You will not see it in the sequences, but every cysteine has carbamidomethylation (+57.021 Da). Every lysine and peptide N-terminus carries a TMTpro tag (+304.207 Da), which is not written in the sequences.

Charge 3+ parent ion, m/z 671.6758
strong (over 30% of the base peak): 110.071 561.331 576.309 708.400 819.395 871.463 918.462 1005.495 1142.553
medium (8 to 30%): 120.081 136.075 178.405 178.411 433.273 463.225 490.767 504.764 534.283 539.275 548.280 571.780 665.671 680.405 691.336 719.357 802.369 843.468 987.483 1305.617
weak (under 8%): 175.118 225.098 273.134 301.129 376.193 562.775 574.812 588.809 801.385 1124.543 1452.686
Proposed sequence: QQFYHSVQDLSGGSR
ID confidence: 0.99
Chemical formula: C81[13C]7H134N24[15N]2O28
Theoretical neutral mass: 2012.0036 Da
Precursor error: +1.0 ppm
Matched intensity: 94%
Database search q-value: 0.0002
Protein: Serine/threonine-protein kinase A-Raf (ARAF, P10398)
Location: 152-166
Organism: Homo sapiens
Residues the ladder does not order: G12-S14
Fragment annotation: 1005.495: y_10, 871.463: b_4, 708.400: b_3, 110.071: H immonium, 561.331: b_2, 576.309: y_6, 819.395: y_8, 918.462: y_9, 1142.553: y_11, 539.275: b_6-H2O 2+, 504.764: b_5 2+, 136.075: Y immonium, 120.081: F immonium, 691.336: y_7, 548.280: b_6 2+, 433.273: b_1, 843.468: a_4, 665.671: p-H2O 3+, 463.225: y_5, 1305.617: y_12, 571.780: y_11 2+, 719.357: b_9 2+, 680.405: a_3, 802.369: y_8-NH3, 987.483: y_10-H2O, 562.775: y_11-H2O 2+, 225.098: internal HS, 588.809: b_7-H2O 2+, 1452.686: y_13, 175.118: y_1, 376.193: y_4, 1124.543: y_11-H2O, 801.385: y_8-H2O, 273.134: internal YH-CO, 301.129: internal YH

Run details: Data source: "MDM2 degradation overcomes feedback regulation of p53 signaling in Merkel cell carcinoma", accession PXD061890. The origin of the sample is Homo sapiens. Protein cleavage by trypsin. Instrument: Orbitrap Fusion Lumos (fragmentation by HCD).